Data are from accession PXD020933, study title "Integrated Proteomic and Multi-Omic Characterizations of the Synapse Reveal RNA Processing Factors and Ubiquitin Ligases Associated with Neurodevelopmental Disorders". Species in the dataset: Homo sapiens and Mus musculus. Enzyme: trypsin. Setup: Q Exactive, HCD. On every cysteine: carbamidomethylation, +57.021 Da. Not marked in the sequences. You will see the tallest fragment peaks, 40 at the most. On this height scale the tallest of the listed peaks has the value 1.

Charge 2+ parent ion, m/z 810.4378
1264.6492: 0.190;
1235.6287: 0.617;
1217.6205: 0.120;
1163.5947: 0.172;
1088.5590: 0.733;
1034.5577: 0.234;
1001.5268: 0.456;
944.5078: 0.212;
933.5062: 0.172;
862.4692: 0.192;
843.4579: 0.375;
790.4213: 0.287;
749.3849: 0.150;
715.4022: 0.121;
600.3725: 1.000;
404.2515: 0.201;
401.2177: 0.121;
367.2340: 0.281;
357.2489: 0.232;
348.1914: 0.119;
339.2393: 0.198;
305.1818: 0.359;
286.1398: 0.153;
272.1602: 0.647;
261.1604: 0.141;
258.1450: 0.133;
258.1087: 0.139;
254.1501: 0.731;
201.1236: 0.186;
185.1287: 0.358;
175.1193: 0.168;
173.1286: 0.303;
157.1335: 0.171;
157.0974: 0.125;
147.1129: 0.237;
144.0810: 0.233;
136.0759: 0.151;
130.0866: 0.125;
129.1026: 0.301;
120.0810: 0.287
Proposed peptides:
1. LASIFSGTGADPVVSAK: 0.99
Elemental formula: C72H118N18O24; Calculated mass: 1618.8566 Da; Precursor mass error: +2.7 ppm; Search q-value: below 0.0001; Residues whose order the peaks leave open: L1-A2, G9-A10, P12-V13, S15-A16
Marked peaks: y1 = 147.11; y3 = 305.18; y4 = 404.25; y6 = 600.37; y7 = 715.40; y9 = 843.46; y10 = 944.51; y11 = 1001.53; y12 = 1088.56; y13 = 1235.63; b2 = 185.13; b3 = 272.16; y1-H2O = 129.10; y1-NH3 = 130.09; y2-NH3 = 201.12; y13-H2O = 1217.62; b3-H2O = 254.15; b4-H2O = 367.23; a2 = 157.13; VSA internal = 258.15; IF internal = 261.16; SIF internal = 348.19; immonium F = 120.08
Likely also present: VGEATETALTCLVEK/2 at m/z 810.91, with b2 = 157.10; b3 = 286.14; y6 = 749.38; y7 = 862.47; y8 = 933.51; y9 = 1034.56; y10 = 1163.59; y11 = 1264.65